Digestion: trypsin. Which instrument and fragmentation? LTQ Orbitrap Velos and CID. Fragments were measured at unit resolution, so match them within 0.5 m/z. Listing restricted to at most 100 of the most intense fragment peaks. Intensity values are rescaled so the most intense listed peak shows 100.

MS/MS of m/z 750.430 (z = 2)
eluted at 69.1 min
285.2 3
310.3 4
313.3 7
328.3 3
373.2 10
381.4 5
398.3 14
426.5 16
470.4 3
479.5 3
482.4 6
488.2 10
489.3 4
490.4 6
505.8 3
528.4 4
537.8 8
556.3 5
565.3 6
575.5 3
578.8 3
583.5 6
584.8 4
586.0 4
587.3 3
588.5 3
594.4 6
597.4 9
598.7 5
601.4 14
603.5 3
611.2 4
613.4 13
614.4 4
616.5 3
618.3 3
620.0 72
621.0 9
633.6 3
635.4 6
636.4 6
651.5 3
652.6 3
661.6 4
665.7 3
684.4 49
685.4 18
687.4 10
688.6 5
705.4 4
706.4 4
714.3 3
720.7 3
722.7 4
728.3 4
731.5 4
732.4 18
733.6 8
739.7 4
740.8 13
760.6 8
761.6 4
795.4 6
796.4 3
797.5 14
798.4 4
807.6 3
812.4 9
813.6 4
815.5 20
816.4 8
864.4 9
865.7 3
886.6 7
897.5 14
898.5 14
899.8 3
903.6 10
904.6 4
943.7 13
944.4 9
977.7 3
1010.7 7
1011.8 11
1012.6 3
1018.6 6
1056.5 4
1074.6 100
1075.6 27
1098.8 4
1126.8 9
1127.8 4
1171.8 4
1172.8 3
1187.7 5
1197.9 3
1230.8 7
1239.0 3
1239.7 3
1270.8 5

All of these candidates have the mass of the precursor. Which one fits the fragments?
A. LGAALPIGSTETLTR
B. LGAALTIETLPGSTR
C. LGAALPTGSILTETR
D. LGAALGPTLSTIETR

Which one? A, LGAALPIGSTETLTR.

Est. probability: 0.99
Fragment annotation: [(285.2, "a(4)"), (313.3, "b(4)"), (398.3, "a(5)"), (426.5, "b(5)"), (490.4, "y(4)"), (601.4, "y(5)-H2O"), (636.4, "b(7)"), (864.4, "y(8)"), (1010.7, "b(11)"), (1056.5, "y(10)-H2O"), (1074.6, "y(10)"), (1075.6, "y(10) isotope"), (1187.7, "y(11)")]